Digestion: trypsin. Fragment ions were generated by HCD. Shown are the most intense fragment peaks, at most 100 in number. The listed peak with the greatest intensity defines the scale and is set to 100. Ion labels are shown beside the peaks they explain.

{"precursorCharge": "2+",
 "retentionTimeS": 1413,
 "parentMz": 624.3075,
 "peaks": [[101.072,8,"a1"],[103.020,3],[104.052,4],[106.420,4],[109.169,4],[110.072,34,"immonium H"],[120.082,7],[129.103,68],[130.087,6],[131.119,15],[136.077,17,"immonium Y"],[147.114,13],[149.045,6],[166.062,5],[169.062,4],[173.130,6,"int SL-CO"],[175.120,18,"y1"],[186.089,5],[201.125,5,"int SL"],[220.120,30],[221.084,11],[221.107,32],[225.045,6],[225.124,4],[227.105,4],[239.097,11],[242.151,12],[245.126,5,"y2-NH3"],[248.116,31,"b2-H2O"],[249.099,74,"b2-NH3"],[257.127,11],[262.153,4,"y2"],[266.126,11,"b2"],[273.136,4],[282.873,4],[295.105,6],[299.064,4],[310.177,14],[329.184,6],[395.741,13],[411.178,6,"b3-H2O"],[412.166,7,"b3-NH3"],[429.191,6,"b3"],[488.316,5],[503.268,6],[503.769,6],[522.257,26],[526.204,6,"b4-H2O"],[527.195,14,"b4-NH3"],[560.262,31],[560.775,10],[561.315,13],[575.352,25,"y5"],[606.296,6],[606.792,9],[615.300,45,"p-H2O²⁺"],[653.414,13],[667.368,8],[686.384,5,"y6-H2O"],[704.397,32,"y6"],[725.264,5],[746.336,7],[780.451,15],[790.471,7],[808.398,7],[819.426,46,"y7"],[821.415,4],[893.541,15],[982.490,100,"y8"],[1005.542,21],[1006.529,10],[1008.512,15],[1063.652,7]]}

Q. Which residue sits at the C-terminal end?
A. R, that is, arginine.

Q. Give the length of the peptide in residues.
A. Residue count: 10.

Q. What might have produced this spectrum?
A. QHYDESLLSR
Chance of being right: 99%

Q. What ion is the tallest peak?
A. At m/z 982.490: y8, corresponding to the last 8 residues (YDESLLSR), charge 1+.